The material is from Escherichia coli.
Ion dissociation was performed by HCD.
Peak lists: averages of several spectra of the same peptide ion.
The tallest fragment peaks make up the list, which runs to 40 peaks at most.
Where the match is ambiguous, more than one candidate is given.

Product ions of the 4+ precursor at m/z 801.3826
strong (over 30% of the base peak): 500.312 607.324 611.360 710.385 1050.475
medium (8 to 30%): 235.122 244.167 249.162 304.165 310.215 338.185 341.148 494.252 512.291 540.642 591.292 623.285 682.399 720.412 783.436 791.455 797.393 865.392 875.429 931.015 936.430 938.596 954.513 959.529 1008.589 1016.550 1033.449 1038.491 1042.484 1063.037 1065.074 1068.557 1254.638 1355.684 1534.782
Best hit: KMYAEQGGANPDQVLNMTWNYAIPHEPK (90%)
Elemental formula: C142H212N38O43S2
Theoretical neutral mass: 3201.5012 Da
Residues whose order the peaks leave open: K1-A4, Q6-G8, P11-M17, Y21-A22, P24-E26, P27-K28
Peaks accounted for:
235.122	internal PH
244.167	y2
304.165	y5^2
341.148	internal PDQ
494.252	b4
607.324	y5
623.285	b5
720.412	y6
865.392	b8
936.430	b9
954.513	y8
1033.449	b10-17
1050.475	b10
1068.557	y9
1254.638	y10
1355.684	y11